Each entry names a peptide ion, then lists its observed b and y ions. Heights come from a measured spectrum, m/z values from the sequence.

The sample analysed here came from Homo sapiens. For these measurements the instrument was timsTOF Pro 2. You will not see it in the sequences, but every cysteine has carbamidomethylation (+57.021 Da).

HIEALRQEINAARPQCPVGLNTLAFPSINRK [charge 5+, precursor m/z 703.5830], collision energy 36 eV
mz:251.150 ab:62 <b2>
mz:303.214 ab:47 <y2>
mz:357.716 ab:65 <y6^2+>
mz:417.257 ab:42 <y3>
mz:431.251 ab:69 <y7^2+>
mz:466.769 ab:4 <y8^2+>
mz:489.262 ab:49 <b8^2+>
mz:545.804 ab:63 <b9^2+>
mz:617.373 ab:47 <y5>
mz:630.857 ab:12 <y11^2+>
mz:673.862 ab:43 <b12^2+>
mz:714.426 ab:100 <y6>
mz:720.415 ab:47 <b6>
mz:861.494 ab:31 <y7>
mz:864.469 ab:50 <b15^2+>
mz:932.531 ab:75 <y8>
mz:944.484 ab:49 <b16^2+>
mz:1042.545 ab:48 <b18^2+>
mz:1045.615 ab:37 <y9>
mz:1071.055 ab:65 <b19^2+>
mz:1127.597 ab:39 <b20^2+>
mz:1184.619 ab:23 <b21^2+>
mz:1212.650 ab:72 <y22^2+>
mz:1275.680 ab:17 <b11>
mz:1291.685 ab:28 <b23^2+>
mz:1327.203 ab:49 <b24^2+>
mz:1346.718 ab:31 <b12>

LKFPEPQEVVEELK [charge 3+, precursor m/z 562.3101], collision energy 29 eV
mz:242.186 ab:44 <b2>
mz:308.179 ab:73 <b5^2+>
mz:485.256 ab:100 <b8^2+>
mz:535.790 ab:71 <y9^2+>
mz:617.350 ab:52 <y5>
mz:716.419 ab:62 <y6>
mz:722.372 ab:29 <y12^2+>
mz:786.419 ab:78 <y13^2+>
mz:845.461 ab:17 <y7>
mz:969.504 ab:30 <b8>
mz:1070.573 ab:43 <y9>

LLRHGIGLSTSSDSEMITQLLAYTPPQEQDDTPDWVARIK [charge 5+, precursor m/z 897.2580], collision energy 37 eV
mz:416.298 ab:45 <y3>
mz:520.335 ab:53 <b4>
mz:772.483 ab:20 <y6>
mz:777.400 ab:50 <b15^2+>
mz:842.920 ab:62 <b16^2+>
mz:899.442 ab:100 <y15^2+>
mz:899.462 ab:47 <b17^2+>
mz:947.578 ab:19 <b9>
mz:947.968 ab:79 <y16^2+>
mz:949.986 ab:88 <b18^2+>
mz:984.562 ab:10 <y8>
mz:998.492 ab:27 <y17^2+>
mz:1014.015 ab:42 <b19^2+>
mz:1070.557 ab:85 <b20^2+>
mz:1080.024 ab:45 <y18^2+>
mz:1085.610 ab:38 <y9>
mz:1115.542 ab:51 <y19^2+>
mz:1127.099 ab:43 <b21^2+>
mz:1162.618 ab:15 <b22^2+>
mz:1172.084 ab:95 <y20^2+>
mz:1228.626 ab:57 <y21^2+>
mz:1244.149 ab:25 <b23^2+>
mz:1294.673 ab:41 <b24^2+>
mz:1553.792 ab:4 <b15>

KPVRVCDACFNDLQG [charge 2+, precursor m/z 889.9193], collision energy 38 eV
mz:317.182 ab:70 <y3>
mz:855.451 ab:57 <b7>
mz:926.488 ab:51 <b8>
mz:1199.446 ab:10 <y10>
mz:1454.615 ab:100 <y12>

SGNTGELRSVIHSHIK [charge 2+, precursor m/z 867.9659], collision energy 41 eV
mz:360.151 ab:58 <b4>
mz:397.256 ab:67 <y3>
mz:484.288 ab:100 <y4>
mz:621.347 ab:53 <y5>
mz:815.401 ab:5 <b8>
mz:1001.501 ab:24 <b10>
mz:1114.585 ab:36 <b11>
mz:1189.716 ab:31 <y10>
mz:1251.644 ab:27 <b12>
mz:1338.676 ab:24 <b13>
mz:1590.871 ab:5 <y14>

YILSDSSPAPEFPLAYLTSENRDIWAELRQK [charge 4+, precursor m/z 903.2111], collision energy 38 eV
mz:277.155 ab:61 <b2>
mz:390.239 ab:92 <b3>
mz:592.298 ab:47 <b5>
mz:679.330 ab:91 <b6>
mz:744.436 ab:72 <y6>
mz:766.362 ab:61 <b7>
mz:873.450 ab:91 <y14^2+>
mz:934.452 ab:61 <b9>
mz:1011.524 ab:53 <y16^2+>
mz:1047.042 ab:51 <y17^2+>
mz:1103.584 ab:100 <y18^2+>
mz:1152.111 ab:49 <y19^2+>
mz:1158.627 ab:56 <y9>
mz:1160.547 ab:87 <b11>
mz:1225.645 ab:51 <y20^2+>
mz:1307.615 ab:17 <b12>
mz:1338.693 ab:80 <y22^2+>
mz:1340.661 ab:60 <b24^2+>
mz:1509.770 ab:49 <y26^2+>

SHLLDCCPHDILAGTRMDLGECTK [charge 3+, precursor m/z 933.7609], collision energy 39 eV
mz:225.098 ab:14 <b2>
mz:338.182 ab:100 <b3>
mz:566.293 ab:58 <b5>
mz:707.339 ab:55 <y6>
mz:1037.479 ab:55 <y18^2+>
mz:1103.514 ab:72 <b19^2+>
mz:1175.008 ab:40 <y20^2+>
mz:1196.546 ab:48 <b21^2+>
mz:1288.092 ab:68 <y22^2+>

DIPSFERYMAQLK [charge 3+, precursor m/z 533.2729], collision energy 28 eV
mz:388.255 ab:25 <y3>
mz:459.293 ab:28 <y4>
mz:590.333 ab:31 <y5>
mz:593.308 ab:31 <y9^2+>
mz:636.824 ab:46 <y10^2+>
mz:685.350 ab:100 <y11^2+>
mz:753.396 ab:8 <y6>

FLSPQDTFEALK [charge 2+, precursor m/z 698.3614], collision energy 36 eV
mz:261.160 ab:92 <b2>
mz:348.192 ab:77 <b3>
mz:460.277 ab:100 <y4>
mz:708.393 ab:42 <y6>
mz:789.378 ab:6 <b7>
mz:823.420 ab:54 <y7>
mz:951.478 ab:78 <y8>
mz:1048.531 ab:71 <y9>
mz:1135.563 ab:46 <y10>
mz:1136.526 ab:23 <b10>

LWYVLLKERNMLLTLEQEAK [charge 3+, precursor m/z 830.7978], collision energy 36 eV
mz:300.171 ab:43 <b2>
mz:463.234 ab:53 <b3>
mz:475.251 ab:49 <y4>
mz:562.302 ab:33 <b4>
mz:604.294 ab:56 <y5>
mz:675.386 ab:50 <b5>
mz:717.378 ab:41 <y6>
mz:723.393 ab:68 <y12^2+>
mz:723.900 ab:63 <b11^2+>
mz:780.442 ab:63 <b12^2+>
mz:787.914 ab:56 <y13^2+>
mz:788.471 ab:27 <b6>
mz:818.425 ab:100 <y7>
mz:836.984 ab:5 <b13^2+>
mz:851.961 ab:42 <y14^2+>
mz:931.509 ab:39 <y8>
mz:965.046 ab:48 <y16^2+>
mz:1008.571 ab:36 <b16^2+>
mz:1014.580 ab:47 <y17^2+>
mz:1044.594 ab:29 <y9>
mz:1045.608 ab:24 <b8>
mz:1096.111 ab:88 <y18^2+>
mz:1137.122 ab:51 <b18^2+>
mz:1189.151 ab:59 <y19^2+>
mz:1289.677 ab:39 <y11>
mz:1445.778 ab:58 <y12>